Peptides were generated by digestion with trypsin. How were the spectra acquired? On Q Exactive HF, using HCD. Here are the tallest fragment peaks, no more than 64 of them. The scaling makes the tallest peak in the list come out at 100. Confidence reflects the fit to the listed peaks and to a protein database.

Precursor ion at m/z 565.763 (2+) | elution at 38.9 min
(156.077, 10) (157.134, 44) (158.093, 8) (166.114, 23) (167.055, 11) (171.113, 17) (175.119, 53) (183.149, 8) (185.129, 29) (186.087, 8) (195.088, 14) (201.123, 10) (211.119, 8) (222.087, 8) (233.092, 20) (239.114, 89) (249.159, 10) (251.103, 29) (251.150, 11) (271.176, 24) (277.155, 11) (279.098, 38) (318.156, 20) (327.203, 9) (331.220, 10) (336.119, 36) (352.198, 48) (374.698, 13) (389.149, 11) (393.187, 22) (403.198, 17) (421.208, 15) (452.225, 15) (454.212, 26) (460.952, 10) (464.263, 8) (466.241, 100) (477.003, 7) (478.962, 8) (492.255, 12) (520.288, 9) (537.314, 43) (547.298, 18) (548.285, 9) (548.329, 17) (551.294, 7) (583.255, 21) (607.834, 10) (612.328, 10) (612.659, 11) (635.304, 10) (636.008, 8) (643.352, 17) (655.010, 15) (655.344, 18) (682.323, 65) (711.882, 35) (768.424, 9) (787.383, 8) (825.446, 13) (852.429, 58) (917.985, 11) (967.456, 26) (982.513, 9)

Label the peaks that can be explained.
454.212 y3 +C[Carbamidomethyl]FK | 583.255 y4 +E | 682.323 y5 +V | 852.429 y7 +GI | 967.456 y8 +D | 279.098 b2 +YD | 336.119 b3 +G | 277.155 y2-NH3 | 251.103 a2 | 389.149 VEC[Carbamidomethyl] internal

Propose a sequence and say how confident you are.
YDGIVEC[Carbamidomethyl]FK (0.99)

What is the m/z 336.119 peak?
At m/z 336.119 the ion is b3, which denotes the first 3 residues (YDG), charge 1+.

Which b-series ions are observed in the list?
b2 and b3.

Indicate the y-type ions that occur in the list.
y3, y4, y5, y7 and y8.